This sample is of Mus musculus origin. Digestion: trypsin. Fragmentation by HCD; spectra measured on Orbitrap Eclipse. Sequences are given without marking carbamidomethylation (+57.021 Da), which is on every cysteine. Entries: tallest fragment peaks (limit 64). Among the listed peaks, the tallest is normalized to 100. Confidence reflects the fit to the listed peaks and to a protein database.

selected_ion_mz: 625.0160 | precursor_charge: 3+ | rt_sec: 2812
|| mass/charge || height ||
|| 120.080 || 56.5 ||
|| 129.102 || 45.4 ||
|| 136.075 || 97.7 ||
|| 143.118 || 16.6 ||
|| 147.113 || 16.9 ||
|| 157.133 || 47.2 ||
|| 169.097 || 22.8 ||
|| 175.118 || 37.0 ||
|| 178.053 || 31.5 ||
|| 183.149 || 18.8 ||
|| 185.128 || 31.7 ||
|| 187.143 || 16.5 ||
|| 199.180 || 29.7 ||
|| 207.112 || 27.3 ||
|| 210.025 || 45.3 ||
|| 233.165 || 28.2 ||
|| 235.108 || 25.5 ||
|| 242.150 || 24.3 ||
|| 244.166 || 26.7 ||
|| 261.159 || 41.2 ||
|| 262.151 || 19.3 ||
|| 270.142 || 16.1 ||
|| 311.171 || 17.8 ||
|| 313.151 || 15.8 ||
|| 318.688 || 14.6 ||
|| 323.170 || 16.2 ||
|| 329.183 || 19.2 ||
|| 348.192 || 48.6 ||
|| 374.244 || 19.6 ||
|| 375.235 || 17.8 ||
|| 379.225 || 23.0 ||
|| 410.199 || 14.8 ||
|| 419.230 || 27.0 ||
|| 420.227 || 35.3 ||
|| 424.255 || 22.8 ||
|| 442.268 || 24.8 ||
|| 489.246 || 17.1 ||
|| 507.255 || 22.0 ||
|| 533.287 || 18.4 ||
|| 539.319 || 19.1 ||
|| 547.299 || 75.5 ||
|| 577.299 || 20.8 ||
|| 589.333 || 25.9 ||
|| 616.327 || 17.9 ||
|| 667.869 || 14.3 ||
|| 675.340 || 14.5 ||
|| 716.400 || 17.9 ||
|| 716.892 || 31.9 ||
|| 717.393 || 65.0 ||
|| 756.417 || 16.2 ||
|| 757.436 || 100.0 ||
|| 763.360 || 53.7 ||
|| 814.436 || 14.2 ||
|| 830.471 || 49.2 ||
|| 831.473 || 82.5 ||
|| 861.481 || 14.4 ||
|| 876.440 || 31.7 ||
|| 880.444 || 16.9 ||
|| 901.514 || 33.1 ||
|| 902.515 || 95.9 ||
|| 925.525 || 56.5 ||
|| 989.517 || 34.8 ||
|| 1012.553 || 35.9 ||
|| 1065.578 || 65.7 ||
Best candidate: QSILPPPQSPAPIPFQR - 99%
Modified residues: none | Molecular formula: C87H137N23O23 | Mass error: +0.2 ppm | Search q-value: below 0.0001 | Protein's organism: Mus musculus
Interpreted peaks: y1 175.118, y4 547.299, y6 757.436, y6^2 379.225, y8 925.525, y9 1012.553, y12^2 667.869, y13^2 716.400, b3 329.183, b4 442.268, b5 539.319, b8 861.481, b3-H2O 311.171, b4-H2O 424.255, internal PQS 313.151, internal PPQ 323.170, internal PPPQ 420.227, internal PPPQS 507.255, imm(F) 120.080